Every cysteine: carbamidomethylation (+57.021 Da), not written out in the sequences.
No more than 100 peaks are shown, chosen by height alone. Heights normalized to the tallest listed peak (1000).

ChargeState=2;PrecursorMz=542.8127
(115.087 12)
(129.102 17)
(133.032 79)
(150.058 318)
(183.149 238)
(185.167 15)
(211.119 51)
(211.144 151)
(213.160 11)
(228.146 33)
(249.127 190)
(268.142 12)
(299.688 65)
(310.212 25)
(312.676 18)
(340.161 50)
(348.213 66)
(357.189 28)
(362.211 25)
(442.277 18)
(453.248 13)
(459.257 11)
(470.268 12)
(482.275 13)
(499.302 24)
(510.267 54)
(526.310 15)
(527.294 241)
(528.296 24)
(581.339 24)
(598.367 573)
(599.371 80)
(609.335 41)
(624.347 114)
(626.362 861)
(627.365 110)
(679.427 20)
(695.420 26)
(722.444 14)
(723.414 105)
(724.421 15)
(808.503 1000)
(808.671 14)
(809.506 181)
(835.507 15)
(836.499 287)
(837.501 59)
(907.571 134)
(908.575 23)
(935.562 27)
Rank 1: ARELGVPIVM [almost certain]
Elemental formula: C48H85N13O13S
Observed mass: 1083.611 Da
Fragment assignments: 150.06 y1 +M, 249.13 y2 +V, 362.21 y3 +I, 228.15 b2 +AR, 357.19 b3 +E, 470.27 b4 +L, 527.29 b5 +G, 626.36 b6 +V, 723.41 b7 +P, 836.50 b8 +I, 935.56 b9 +V, 211.12 b2-NH3, 340.16 b3-NH3, 453.25 b4-NH3, 510.27 b5-NH3, 609.34 b6-NH3, 442.28 a4, 499.30 a5, 598.37 a6, 695.42 a7, 808.50 a8, 907.57 a9, 183.15 int(PI-CO), 185.17 int(IV-CO), 211.14 int(PI), 213.16 int(IV), 310.21 int(VPI), 528.30 b5 iso1, 599.37 a6 iso1, 627.37 b6 iso1, 724.42 b7 iso1, 809.51 a8 iso1, 837.50 b8 iso1, 908.58 a9 iso1

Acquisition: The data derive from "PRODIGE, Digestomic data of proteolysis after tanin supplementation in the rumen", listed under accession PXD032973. The analysed material came from Medicago x varia. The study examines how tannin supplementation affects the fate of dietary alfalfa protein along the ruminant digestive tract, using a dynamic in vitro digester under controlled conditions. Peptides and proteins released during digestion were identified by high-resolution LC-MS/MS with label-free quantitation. Was there a digestion step? No, the peptides were measured without protease treatment.